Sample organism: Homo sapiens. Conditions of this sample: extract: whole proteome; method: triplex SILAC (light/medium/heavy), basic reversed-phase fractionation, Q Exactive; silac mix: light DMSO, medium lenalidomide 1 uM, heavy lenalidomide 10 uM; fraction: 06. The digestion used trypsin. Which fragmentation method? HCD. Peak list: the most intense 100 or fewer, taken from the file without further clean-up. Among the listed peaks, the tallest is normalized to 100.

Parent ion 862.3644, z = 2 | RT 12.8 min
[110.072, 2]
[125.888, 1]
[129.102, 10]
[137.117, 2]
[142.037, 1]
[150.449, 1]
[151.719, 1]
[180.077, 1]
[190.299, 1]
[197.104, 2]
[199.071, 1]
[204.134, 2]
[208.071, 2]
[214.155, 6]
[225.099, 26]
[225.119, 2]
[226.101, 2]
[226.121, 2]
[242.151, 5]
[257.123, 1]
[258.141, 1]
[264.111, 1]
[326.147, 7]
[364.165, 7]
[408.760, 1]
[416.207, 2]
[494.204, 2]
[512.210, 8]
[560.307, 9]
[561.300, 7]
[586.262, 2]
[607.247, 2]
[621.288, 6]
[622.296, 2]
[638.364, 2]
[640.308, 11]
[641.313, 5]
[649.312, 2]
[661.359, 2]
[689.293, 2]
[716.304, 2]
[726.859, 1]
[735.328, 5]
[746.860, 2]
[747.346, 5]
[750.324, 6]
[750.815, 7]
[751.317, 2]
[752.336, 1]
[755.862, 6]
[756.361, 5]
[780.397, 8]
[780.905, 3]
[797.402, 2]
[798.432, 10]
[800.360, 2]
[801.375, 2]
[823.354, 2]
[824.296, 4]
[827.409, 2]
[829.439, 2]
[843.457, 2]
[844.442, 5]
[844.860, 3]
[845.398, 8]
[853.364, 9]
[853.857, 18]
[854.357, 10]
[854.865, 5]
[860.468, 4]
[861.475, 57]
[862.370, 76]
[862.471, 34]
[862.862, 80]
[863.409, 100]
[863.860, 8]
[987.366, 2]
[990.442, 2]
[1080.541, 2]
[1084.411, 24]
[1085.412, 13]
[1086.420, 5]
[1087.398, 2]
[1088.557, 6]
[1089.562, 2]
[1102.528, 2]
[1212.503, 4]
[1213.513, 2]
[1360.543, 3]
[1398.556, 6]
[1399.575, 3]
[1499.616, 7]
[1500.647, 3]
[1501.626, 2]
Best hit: SHTGEKPYGC(cam)NEC(cam)GK
Reliability: 0.99
Alternative assignments: none
Mods: carbamidomethylation on C10 and carbamidomethylation on C13 | Monoisotopic mass: 1722.7090 Da | Intensity explained: 28% | Backbone bonds with an ion: 9 of 14
Ions assigned: 110.07 [immonium H] | 129.10 [y1-H2O] | 197.10 [a2] | 204.13 [y2] | 225.10 [b2] | 226.10 [b2+i] | 326.15 [b3] | 364.17 [y3] | 494.20 [b5-H2O] | 512.21 [b5] | 607.25 [y5] | 640.31 [b6] | 641.31 [b6+i] | 750.32 [y13²⁺] | 824.30 [y7] | 853.36 [precursor-H2O²⁺] | 853.86 [precursor-NH3²⁺] | 854.36 [precursor-NH3²⁺+i] | 854.87 [precursor-NH3²⁺+2i] | 987.37 [y8] | 1084.41 [y9] | 1085.41 [y9+i] | 1086.42 [y9+2i] | 1212.50 [y10] | 1213.51 [y10+i] | 1360.54 [b12] | 1398.56 [y12] | 1499.62 [y13]